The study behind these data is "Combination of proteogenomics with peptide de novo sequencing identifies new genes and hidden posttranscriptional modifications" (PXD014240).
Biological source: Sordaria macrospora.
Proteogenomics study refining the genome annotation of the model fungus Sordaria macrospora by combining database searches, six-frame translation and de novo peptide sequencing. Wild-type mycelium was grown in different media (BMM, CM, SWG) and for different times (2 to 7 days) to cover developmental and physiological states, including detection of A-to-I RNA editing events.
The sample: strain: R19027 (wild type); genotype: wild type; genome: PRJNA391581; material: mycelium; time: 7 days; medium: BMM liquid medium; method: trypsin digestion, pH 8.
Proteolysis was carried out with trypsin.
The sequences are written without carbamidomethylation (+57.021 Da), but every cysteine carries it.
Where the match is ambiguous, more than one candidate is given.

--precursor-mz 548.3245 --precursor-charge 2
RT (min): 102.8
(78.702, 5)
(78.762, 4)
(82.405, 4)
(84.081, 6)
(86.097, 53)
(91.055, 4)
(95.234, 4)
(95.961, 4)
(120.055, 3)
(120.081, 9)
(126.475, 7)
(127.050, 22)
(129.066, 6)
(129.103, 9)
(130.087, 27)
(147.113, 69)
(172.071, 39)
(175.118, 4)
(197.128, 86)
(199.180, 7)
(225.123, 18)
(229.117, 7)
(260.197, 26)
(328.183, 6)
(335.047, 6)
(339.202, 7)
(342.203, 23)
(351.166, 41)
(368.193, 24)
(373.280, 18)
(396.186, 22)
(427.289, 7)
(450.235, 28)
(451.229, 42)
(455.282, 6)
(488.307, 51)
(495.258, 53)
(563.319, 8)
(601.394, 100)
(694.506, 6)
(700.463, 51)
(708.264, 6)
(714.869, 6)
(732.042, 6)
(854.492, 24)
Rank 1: [Gln->pyro-Glu]-QIGNVLDLIK
Confidence in the match: almost certain
Chemical formula: C50H86N12O15; Theoretical neutral mass: 1094.6336 Da; Precursor error: +0.8 ppm; Backbone bonds with an ion: 7 of 9; Protein: Exocyst complex component Sec8 (SMACR_04404, A0A8S8ZPU4); Position in protein: 82-91
Ions assigned:
mz,ion
84.081,imm(K-NH3)
86.097,imm(L/I)
129.103,y(1)-H2O
130.087,y(1)-NH3
147.113,y(1)
172.071,int(GN)
197.128,a(2)
225.123,b(2)
229.117,int(LD)
260.197,y(2)
342.203,int(LDL)
368.193,a(4)
373.280,y(3)
396.186,b(4)
488.307,y(4)
495.258,b(5)
601.394,y(5)
700.463,y(6)
854.492,y(8)-NH3